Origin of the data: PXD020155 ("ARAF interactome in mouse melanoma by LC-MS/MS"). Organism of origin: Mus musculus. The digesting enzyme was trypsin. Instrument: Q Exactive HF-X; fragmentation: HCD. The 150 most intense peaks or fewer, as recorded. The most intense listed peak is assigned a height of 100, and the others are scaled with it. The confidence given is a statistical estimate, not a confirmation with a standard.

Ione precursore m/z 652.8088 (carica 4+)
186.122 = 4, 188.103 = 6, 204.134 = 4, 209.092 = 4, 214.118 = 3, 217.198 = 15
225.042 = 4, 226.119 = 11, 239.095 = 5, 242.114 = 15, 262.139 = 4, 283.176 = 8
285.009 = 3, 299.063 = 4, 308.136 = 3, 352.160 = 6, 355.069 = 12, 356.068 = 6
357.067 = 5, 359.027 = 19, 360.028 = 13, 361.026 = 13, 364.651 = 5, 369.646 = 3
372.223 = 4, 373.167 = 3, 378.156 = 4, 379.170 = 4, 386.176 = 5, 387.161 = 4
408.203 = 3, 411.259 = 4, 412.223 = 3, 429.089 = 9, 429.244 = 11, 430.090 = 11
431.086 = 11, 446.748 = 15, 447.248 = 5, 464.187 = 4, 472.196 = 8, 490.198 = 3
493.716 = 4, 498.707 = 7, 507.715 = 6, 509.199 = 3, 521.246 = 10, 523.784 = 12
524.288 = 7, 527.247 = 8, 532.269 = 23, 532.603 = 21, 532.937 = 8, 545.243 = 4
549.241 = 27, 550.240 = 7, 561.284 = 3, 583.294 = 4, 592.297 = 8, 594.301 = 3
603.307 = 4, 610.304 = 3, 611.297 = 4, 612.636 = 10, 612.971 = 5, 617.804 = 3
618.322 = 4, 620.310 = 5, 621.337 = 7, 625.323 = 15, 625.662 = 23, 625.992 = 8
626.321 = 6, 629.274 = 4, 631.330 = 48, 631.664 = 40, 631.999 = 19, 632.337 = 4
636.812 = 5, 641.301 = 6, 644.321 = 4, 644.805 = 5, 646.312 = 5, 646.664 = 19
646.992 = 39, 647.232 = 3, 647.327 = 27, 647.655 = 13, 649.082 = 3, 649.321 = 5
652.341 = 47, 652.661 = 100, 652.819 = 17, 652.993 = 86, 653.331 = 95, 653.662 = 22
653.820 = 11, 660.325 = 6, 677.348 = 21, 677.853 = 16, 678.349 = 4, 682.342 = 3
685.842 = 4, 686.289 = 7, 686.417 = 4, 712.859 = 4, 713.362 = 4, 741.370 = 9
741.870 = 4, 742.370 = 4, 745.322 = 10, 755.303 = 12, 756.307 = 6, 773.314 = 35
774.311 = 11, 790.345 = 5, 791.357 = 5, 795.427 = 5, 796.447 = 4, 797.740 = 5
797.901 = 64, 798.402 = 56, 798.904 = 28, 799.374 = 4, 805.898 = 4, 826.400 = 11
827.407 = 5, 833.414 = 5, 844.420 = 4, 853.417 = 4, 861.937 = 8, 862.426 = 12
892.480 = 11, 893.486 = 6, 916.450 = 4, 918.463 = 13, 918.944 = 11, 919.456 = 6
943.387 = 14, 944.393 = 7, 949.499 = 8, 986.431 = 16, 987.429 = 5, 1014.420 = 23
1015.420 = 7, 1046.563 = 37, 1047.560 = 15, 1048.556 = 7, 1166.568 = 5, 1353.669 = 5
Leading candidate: GDRGENGSP(ox)GAP(ox)GAP(ox)GHPGPPGPVGPSGK
Assignment confidence: fair, 75%
Marked peaks:
- y(2)-18, 186.122
- y(2), 204.134
- y(5)-18^2, 214.118
- int P(ox)GA, 242.114
- int P(ox)GH, 308.136
- b(8)-18^2, 378.156
- int AP(ox)GH, 379.170
- b(4), 386.176
- b(8)^2, 387.161
- y(10)^2, 446.748
- y(10)^2+i, 447.248
- b(10)^2, 472.196
- b(11)-18^2, 498.707
- b(11)^2, 507.715
- y(12)^2, 523.784
- y(12)^2+i, 524.288
- y(18)^3, 532.269
- y(18)^3+i, 532.603
- y(18)^3+2i, 532.937
- int P(ox)GAP(ox)GH, 549.241
- int P(ox)GAP(ox)GH+i, 550.240
- y(21)^3, 612.636
- y(21)^3+i, 612.971
- b(6), 629.274
- y(15)^2, 677.348
- y(15)^2+i, 677.853
- y(15)^2+2i, 678.349
- b(7), 686.289
- y(16)^2, 712.859
- y(16)^2+i, 713.362
- y(17)^2, 741.370
- y(17)^2+i, 741.870
- y(17)^2+2i, 742.370
- a(8), 745.322
- b(8)-18, 755.303
- b(8)-18+i, 756.307
- b(8), 773.314
- b(8)+i, 774.311
- y(9), 795.427
- y(18)^2, 797.901
- y(18)^2+i, 798.402
- y(18)^2+2i, 798.904
- y(19)^2, 833.414
- y(20)-17^2, 853.417
- y(20)^2, 861.937
- y(10), 892.480
- y(10)+i, 893.486
- y(21)^2, 918.463
- b(10), 943.387
- b(10)+i, 944.393
- y(11), 949.499
- a(11), 986.431
- a(11)+i, 987.429
- b(11), 1014.420
- b(11)+i, 1015.420
- y(12), 1046.563
- y(12)+i, 1047.560
- y(12)+2i, 1048.556
- y(15), 1353.669